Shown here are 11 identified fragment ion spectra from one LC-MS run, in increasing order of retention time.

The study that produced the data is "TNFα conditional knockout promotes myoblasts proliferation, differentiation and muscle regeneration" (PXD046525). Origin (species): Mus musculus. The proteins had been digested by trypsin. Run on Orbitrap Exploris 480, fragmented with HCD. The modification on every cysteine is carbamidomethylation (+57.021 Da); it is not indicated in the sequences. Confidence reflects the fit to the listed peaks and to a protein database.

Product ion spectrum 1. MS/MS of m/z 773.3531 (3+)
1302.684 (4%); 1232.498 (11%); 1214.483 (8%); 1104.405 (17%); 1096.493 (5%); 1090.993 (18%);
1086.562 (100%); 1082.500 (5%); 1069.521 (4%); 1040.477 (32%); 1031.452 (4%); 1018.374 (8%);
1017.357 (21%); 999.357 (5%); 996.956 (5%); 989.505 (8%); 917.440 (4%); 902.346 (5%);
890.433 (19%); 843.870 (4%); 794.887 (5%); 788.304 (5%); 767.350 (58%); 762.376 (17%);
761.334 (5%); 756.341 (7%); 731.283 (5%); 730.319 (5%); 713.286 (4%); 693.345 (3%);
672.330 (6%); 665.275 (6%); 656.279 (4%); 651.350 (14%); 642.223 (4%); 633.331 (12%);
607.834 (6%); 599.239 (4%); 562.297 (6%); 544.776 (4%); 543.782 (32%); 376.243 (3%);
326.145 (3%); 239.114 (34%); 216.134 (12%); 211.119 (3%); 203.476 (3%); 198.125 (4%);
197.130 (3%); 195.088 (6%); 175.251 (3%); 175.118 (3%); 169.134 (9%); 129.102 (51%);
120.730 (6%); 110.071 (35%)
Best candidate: HTSCSSAGNDSKPVQEASNVSR
Chance of being right: 99%
Explained peaks: y10 1086.562 | precursor-18^3 767.350 | H immonium 110.071 | b2 239.114 | y10^2 543.782 | y20^2 1040.477 | b10 1017.357 | y8 890.433 | y21^2 1090.993 | b11 1104.405 | y7 762.376 | y12^2 651.350 | int(SK) 216.134 | y6 633.331 | b12 1232.498 | int(PV-28) 169.134 | b12-18 1214.483 | y9 989.505 | b13^2 665.275 | y5 562.297 | y11^2 607.834 | b7 731.283 | b10-18 999.357 | b9 902.346 | y19^2 996.956 | b8 788.304 | y21-17^2 1082.500 | int(SK-18) 198.125 | b13-18^2 656.279 | y10-17 1069.521 | b6-18 642.223 | y20-18^2 1031.452 | b3 326.145 | int(PV) 197.130 | y1 175.118 | a2 211.119

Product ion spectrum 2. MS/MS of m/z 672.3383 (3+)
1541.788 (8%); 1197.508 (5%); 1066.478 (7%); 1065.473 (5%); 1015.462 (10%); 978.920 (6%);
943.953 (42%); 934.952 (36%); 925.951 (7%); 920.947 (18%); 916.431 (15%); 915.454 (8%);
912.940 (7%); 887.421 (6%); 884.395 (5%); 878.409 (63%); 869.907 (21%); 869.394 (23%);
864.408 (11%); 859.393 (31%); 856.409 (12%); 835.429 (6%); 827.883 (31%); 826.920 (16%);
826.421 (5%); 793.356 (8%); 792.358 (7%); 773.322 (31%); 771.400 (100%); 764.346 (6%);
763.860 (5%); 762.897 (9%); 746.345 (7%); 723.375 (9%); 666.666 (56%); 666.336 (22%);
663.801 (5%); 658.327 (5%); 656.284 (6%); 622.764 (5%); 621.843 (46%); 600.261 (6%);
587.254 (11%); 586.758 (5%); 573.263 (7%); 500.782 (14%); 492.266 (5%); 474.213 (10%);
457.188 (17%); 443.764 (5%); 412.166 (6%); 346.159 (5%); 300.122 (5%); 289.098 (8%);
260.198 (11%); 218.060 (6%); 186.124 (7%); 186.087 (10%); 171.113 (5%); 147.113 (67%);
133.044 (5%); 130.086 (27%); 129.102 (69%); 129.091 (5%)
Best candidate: KGCQPSDIENPRGSQTIK
Chance of being right: 99%
Explained peaks: y14^2 771.400 | y1-18 129.102 | y1 147.113 | b16^2 878.409 | precursor-17^3 666.666 | y11^2 621.843 | y17^2 943.953 | b17^2 934.952 | b7 773.322 | b15^2 827.883 | y1-17 130.086 | b8-17 869.394 | precursor-18^3 666.336 | b16-17^2 869.907 | b4-17 457.188 | y15-17^2 826.920 | y9^2 500.782 | y2 260.198 | b9 1015.462 | b4 474.213 | y14-17^2 762.897 | int(CQ) 289.098 | y14 1541.788 | y16^2 915.454 | b2 186.124 | b17-18^2 925.951 | y15^2 835.429 | int(GC) 218.060 | b3 346.159 | y15-18^2 826.421 | y9-17^2 492.266 | b14^2 763.860 | C(cam) immonium 133.044 | y8^2 443.764 | int(PSD) 300.122

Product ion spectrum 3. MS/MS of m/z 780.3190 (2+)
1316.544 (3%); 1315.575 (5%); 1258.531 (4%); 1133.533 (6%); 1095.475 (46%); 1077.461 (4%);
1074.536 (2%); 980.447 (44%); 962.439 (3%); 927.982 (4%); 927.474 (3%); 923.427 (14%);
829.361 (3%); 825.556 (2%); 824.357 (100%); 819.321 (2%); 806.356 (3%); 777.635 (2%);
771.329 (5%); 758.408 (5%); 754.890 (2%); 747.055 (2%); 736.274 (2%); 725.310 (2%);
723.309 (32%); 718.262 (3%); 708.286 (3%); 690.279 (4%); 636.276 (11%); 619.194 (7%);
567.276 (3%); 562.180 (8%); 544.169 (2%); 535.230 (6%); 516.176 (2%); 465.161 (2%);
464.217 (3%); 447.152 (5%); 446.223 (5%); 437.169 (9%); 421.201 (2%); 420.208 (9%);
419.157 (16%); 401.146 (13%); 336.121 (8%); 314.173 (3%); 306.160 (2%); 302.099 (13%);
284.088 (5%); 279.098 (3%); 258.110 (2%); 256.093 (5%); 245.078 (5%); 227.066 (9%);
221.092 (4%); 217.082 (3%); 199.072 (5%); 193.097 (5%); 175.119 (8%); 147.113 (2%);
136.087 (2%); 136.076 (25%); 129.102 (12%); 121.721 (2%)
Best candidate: EDGYDGVTSTDNMR
Chance of being right: 99%
Explained peaks: y7 824.357 | y10 1095.475 | y9 980.447 | y6 723.309 | Y immonium 136.076 | y8 923.427 | b3 302.099 | y5 636.276 | y3 420.208 | b2-18 227.066 | a4 437.169 | int(DGY) 336.121 | y1 175.119 | b5-18 562.180 | b6-18 619.194 | y4 535.230 | b3-18 284.088 | int(GY-28) 193.097 | b2 245.078 | b4-18 447.152 | y11 1258.531 | int(GY) 221.092 | y10-18 1077.461 | int(YD) 279.098 | b7-18 718.262 | a7 708.286 | y7-18 806.356 | y9-18 962.439 | a2 217.082 | b4 465.161 | b8-18 819.321 | b7 736.274 | y2 306.160

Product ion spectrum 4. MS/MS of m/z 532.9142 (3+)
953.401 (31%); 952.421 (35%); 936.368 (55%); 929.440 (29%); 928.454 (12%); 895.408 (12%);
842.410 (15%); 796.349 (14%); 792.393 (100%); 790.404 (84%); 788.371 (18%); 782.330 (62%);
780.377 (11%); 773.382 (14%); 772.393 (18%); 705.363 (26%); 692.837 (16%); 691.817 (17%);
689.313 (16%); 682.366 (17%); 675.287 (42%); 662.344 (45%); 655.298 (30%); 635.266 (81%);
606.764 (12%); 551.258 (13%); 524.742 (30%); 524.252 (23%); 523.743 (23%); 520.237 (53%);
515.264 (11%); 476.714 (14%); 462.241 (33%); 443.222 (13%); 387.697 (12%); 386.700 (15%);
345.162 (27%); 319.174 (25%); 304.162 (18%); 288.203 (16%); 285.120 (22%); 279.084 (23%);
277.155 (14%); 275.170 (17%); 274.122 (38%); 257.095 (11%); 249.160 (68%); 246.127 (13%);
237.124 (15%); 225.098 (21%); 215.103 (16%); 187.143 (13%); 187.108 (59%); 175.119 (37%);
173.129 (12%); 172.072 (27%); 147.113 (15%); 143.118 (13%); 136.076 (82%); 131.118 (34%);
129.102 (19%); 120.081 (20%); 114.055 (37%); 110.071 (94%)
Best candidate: DVLGHEQYPDHMR
Chance of being right: 99%
Explained peaks: H immonium 110.071 | Y immonium 136.076 | a2 187.108 | y1 175.119 | y5 655.298 | y11^2 691.817 | b2 215.103 | y3 443.222 | y9^2 606.764

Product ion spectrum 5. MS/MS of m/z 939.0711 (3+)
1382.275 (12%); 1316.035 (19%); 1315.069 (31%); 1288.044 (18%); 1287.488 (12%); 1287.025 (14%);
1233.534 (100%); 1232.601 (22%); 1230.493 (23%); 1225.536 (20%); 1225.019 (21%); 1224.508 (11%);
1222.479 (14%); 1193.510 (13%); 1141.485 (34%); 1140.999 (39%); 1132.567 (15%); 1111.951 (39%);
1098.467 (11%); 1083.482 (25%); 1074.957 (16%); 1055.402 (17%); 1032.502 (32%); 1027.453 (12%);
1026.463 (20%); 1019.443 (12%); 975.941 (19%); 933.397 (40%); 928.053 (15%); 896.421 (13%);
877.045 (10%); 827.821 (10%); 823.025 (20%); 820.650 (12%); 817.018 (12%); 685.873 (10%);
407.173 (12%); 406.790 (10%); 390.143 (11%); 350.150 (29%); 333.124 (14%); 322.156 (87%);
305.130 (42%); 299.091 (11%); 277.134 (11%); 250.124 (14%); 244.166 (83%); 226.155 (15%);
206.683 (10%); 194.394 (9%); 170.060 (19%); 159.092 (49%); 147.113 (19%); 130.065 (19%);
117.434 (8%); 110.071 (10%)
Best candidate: WYGQDNTCEEYHTVGPHSCHIPK
Chance of being right: 99%
Explained peaks: y21^2 1233.534 | a2 322.156 | y2 244.166 | W immonium 159.092 | precursor-17^3 933.397 | y19^2 1140.999 | y9 1032.502 | y22^2 1315.069 | b2 350.150 | y18^2 1083.482 | y11 1232.601 | y21-17^2 1225.019 | y17^2 1026.463 | y1 147.113 | y16^2 975.941 | y18-17^2 1074.957 | y2-18 226.155 | b3 407.173 | y21-18^2 1224.508 | y22^3 877.045 | H immonium 110.071

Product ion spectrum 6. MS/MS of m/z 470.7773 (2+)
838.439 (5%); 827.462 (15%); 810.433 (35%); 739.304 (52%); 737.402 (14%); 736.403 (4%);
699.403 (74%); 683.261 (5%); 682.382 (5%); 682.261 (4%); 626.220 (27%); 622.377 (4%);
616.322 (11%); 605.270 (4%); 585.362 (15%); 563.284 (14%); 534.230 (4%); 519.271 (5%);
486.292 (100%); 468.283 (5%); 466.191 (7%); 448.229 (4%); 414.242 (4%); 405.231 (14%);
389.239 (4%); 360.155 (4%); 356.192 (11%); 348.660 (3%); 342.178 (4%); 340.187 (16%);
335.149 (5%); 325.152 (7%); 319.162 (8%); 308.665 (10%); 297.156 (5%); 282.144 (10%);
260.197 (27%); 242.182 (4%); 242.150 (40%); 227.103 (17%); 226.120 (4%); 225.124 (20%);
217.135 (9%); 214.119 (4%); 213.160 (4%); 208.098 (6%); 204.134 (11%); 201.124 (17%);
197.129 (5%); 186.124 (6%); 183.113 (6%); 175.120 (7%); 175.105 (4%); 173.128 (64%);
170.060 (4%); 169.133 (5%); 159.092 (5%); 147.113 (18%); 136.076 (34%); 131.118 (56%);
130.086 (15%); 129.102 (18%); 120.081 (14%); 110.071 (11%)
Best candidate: LQNVPELK
Chance of being right: 99%
Explained peaks: y4 486.292 | y6 699.403 | b2 242.150 | y7-17 810.433 | y2 260.197 | b2-17 225.124 | y1 147.113 | y1-18 129.102 | int(PE) 227.103 | int(PEL) 340.187 | y5 585.362 | y7 827.462 | y1-17 130.086 | y7-18^2 405.231 | b3 356.192 | int(NV-28) 186.124 | y6-17 682.382 | int(VP-28) 169.133 | y4-18 468.283 | int(VP) 197.129 | int(NV) 214.119 | y3 389.239 | int(QNV) 342.178

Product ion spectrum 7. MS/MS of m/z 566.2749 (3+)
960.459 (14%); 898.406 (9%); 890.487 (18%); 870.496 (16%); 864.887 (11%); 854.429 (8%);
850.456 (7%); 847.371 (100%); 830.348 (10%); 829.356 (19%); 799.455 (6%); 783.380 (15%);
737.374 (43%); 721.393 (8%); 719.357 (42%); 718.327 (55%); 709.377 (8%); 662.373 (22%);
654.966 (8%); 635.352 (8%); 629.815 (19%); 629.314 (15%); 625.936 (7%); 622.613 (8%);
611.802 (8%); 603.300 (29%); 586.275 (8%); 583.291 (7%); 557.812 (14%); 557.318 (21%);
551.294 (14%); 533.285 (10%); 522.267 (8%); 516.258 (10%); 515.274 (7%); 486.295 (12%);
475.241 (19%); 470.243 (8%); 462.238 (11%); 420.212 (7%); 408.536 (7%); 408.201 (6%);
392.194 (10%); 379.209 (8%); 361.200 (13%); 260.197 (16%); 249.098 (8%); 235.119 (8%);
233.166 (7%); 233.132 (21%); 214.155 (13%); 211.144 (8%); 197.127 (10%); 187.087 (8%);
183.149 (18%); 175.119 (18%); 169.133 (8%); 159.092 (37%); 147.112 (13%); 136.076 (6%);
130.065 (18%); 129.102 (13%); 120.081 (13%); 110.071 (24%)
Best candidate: QHLATWIEDQNWR
Chance of being right: 90%
Explained peaks: y6 847.371 | y5 718.327 | b6 737.374 | b6-18 719.357 | W immonium 159.092 | y4 603.300 | H immonium 110.071 | y3 475.241 | y6-18 829.356 | y1 175.119 | b5 551.294 | y7 960.459 | y2 361.200 | b5-18 533.285 | y6-17 830.348 | b2-17 249.098 | y4-17 586.275 | b10^2 611.802 | a6 709.377 | b3 379.209 | b7 850.456

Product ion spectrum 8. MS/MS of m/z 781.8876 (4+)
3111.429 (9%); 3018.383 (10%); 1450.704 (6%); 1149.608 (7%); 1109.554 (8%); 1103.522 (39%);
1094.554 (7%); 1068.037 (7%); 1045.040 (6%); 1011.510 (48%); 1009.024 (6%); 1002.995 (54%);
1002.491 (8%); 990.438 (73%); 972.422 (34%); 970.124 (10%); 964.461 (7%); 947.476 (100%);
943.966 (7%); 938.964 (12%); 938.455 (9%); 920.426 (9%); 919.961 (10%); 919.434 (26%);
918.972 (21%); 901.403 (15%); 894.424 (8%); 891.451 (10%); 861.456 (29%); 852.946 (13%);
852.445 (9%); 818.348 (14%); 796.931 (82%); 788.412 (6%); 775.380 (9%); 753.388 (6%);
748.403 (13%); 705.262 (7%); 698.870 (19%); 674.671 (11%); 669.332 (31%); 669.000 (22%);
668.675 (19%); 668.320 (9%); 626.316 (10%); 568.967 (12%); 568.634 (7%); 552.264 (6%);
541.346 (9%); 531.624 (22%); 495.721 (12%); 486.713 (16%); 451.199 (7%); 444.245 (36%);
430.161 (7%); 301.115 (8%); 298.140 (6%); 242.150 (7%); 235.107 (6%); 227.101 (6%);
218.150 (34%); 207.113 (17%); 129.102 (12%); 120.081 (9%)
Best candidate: SFSMHDLTAIQGDEPVGHRPYQTLPEAK
Chance of being right: 99%
Explained peaks: y17^2 947.476 | y14^2 796.931 | b9 990.438 | y18-17^2 1002.995 | y18^2 1011.510 | b10 1103.522 | y4 444.245 | b9-18 972.422 | y2 218.150 | y15^2 861.456 | y14^3 531.624 | y16^2 918.972 | y12^2 698.870 | a2 207.113 | b9-18^2 486.713 | b7 818.348 | y13^2 748.403 | y15-17^2 852.946 | y17-17^2 938.964 | b9^2 495.721 | y1-18 129.102 | y18^3 674.671 | y24^3 891.451 | F immonium 120.081 | y15-18^2 852.445 | int(QGD) 301.115 | b24^3 894.424 | y18-18^2 1002.491 | y19^2 1068.037 | int(IQ) 242.150 | y20-18^2 1094.554 | b8-18^2 451.199 | b6 705.262 | b2 235.107 | b10^2 552.264 | int(EP) 227.101 | int(PEA) 298.140 | y14-17^2 788.412

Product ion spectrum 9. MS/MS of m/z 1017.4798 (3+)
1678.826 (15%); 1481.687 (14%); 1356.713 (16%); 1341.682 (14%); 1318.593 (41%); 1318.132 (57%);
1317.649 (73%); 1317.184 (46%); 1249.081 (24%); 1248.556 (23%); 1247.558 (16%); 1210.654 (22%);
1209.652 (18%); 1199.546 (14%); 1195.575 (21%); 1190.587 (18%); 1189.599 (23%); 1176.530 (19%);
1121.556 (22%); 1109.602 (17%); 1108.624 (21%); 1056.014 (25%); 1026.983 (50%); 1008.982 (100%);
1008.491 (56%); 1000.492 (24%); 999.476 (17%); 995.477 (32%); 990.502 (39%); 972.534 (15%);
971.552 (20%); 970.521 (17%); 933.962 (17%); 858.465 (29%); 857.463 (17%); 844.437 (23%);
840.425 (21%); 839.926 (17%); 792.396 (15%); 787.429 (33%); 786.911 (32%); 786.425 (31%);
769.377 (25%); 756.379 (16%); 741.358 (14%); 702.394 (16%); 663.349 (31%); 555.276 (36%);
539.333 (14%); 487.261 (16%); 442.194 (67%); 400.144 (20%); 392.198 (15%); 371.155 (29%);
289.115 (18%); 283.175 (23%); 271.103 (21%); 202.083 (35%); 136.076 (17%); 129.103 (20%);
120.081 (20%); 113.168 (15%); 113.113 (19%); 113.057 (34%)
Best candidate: SNSEPFFMMISTPAPHSPWTAAPQYQK
Chance of being right: 90%
Explained peaks: y18^2 990.502 | b2 202.083 | y5 663.349 | y19^2 1056.014 | y10 1189.599 | y20^2 1121.556 | b3-18 271.103 | y15^2 M+1 840.425 | y1-18 129.103 | F immonium 120.081 | b4-18 400.144 | b3 289.115 | y15^2 839.926 | y17^2 933.962 | Y immonium 136.076 | y15 1678.826

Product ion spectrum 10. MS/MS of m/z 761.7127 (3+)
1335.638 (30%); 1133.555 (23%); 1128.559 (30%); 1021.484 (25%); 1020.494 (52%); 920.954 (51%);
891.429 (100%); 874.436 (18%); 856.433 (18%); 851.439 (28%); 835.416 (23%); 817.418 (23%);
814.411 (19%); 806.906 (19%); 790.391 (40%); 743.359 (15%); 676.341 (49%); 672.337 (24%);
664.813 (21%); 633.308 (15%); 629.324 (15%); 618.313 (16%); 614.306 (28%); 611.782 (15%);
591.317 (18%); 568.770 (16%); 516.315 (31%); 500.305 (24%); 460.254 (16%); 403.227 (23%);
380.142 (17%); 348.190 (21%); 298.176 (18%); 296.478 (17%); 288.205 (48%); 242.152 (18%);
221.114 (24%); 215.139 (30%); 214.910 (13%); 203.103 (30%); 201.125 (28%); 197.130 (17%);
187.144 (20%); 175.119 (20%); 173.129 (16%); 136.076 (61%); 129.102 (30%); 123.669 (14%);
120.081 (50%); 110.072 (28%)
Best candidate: ISEYLQTISDLETNCLDLR
Chance of being right: 99%
Explained peaks: y7 891.429 | Y immonium 136.076 | y8 1020.494 | y5 676.341 | y2 288.205 | y6 790.391 | y4 516.315 | y11 1335.638 | int(TI) 215.139 | b2 201.125 | y9 1133.555 | b7 835.416 | y3 403.227 | b7-18 817.418 | int(TI-28) 187.144 | y1 175.119 | int(LQ) 242.152 | int(TI-18) 197.130 | a2 173.129

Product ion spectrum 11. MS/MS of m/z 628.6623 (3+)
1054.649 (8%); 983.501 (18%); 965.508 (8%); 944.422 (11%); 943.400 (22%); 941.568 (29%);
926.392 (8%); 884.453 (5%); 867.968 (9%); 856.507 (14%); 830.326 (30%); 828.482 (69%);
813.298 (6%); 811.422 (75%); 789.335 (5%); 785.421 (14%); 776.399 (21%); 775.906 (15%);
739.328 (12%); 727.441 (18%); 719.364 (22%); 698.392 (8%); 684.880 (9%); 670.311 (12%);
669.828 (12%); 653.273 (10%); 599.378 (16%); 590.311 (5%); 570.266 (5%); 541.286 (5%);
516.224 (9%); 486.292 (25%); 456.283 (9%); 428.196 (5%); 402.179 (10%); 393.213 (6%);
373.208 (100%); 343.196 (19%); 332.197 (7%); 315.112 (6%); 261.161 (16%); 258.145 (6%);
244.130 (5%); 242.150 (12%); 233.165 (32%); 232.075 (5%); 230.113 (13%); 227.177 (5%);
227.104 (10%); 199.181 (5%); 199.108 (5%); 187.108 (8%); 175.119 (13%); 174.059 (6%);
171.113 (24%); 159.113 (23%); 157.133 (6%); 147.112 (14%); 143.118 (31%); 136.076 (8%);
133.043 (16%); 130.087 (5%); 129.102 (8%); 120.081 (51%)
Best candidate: GLACNPGCIITQLLPEK
Chance of being right: 99%
Explained peaks: y3 373.208 | y7 828.482 | a2 143.118 | b8 830.326 | y8 941.568 | y4 486.292 | b2 171.113 | b9 943.400 | int(ITQ) 343.196 | y6 727.441 | y5 599.378 | C(cam) immonium 133.043 | y1 147.112 | int(TQ) 230.113 | b3 242.150 | b4 402.179 | int(PE) 227.104 | b7-17 653.273 | b5 516.224 | y12^2 684.880 | int(IITQ) 456.283 | y9 1054.649 | y1-18 129.102 | b9-17 926.392 | y3^2 187.108 | int(PGC) 315.112 | y2-18 258.145 | b8-17 813.298 | y1-17 130.087 | int(AC) 232.075 | int(PGCI) 428.196 | int(II) 227.177 | int(PE-28) 199.108 | int(II-28) 199.181